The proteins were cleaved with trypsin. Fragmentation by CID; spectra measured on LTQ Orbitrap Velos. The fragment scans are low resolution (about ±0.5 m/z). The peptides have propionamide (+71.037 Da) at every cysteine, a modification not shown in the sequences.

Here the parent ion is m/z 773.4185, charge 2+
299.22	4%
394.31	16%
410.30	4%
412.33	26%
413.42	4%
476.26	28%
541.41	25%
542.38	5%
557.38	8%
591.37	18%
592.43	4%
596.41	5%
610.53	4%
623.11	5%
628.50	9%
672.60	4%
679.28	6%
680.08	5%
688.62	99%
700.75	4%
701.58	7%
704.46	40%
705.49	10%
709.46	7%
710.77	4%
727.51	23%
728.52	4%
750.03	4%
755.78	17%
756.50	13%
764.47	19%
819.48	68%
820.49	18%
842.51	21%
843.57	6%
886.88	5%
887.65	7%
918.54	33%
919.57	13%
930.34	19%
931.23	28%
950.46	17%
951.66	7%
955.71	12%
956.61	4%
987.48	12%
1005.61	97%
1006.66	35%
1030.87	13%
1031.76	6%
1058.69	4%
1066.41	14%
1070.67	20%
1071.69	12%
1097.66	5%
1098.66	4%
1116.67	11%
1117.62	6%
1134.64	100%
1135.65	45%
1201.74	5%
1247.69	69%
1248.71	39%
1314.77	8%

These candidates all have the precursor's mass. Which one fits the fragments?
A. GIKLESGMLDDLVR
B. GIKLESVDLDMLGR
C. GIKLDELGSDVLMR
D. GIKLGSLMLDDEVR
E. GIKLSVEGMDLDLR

Selected: B, GIKLESVDLDMLGR. Matched b and y ions stand at 9 for A, 20 for B, 6 for C, 5 for D and 9 for E.

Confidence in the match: near certain, 99%
Peak labels: y4 = 476.26, y5 = 591.37, y6 = 704.46, y7 = 819.48, y7++ = 410.30, y8 = 918.54, y9 = 1005.61, y10 = 1134.64, y11 = 1247.69, y12++ = 688.62, b3 = 299.22, b4 = 412.33, b5 = 541.41, b6 = 628.50, b7 = 727.51, b8 = 842.51, b9 = 955.71, b10 = 1070.67, b11 = 1201.74, b12 = 1314.77, y9-H2O = 987.48, y10-H2O = 1116.67, b4-H2O = 394.31, b6-H2O = 610.53, b7-H2O = 709.46, parent-H2O++ = 764.47, b4 iso1 = 413.42, b5 iso1 = 542.38, y5 iso1 = 592.43, y6 iso1 = 705.49, b7 iso1 = 728.52, y7 iso1 = 820.49, b8 iso1 = 843.57, y8 iso1 = 919.57, b9 iso1 = 956.61, y9 iso1 = 1006.66, b10 iso1 = 1071.69, y10 iso1 = 1135.65, y11 iso1 = 1248.71